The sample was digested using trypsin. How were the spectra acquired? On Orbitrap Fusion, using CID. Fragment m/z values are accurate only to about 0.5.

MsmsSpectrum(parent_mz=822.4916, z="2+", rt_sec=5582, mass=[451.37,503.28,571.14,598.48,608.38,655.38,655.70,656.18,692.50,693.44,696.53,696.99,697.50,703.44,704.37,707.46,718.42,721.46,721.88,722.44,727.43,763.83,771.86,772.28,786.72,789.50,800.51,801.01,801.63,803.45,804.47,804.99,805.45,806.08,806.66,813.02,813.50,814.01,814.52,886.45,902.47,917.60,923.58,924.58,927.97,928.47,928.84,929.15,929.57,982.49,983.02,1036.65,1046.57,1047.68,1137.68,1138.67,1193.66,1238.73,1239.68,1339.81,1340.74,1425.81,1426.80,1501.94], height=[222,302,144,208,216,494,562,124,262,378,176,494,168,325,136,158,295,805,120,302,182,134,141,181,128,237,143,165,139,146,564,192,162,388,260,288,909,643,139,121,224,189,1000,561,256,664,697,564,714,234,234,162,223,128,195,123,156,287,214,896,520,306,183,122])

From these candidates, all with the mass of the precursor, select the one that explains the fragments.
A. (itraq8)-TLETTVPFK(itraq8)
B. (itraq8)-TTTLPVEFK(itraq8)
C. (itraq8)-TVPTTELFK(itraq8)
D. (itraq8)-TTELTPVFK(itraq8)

(itraq8)-TTTLPVEFK(itraq8), candidate B. Tally of matched b and y ions: 5 for A, 12 for B, 7 for C and 7 for D.

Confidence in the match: 0.99
Assigned peaks:
mz,ion
451.37,y1
598.48,y2
727.43,y3
923.58,y5
1036.65,y6
1137.68,y7
1238.73,y8
608.38,b3
721.46,b4
917.60,b6
1046.57,b7
1193.66,b8
703.44,b4-H2O
800.51,b5-H2O
813.50,prec-H2O++
704.37,b4-H2O isotope
924.58,y5 isotope
1047.68,b7 isotope
1138.67,y7 isotope
1239.68,y8 isotope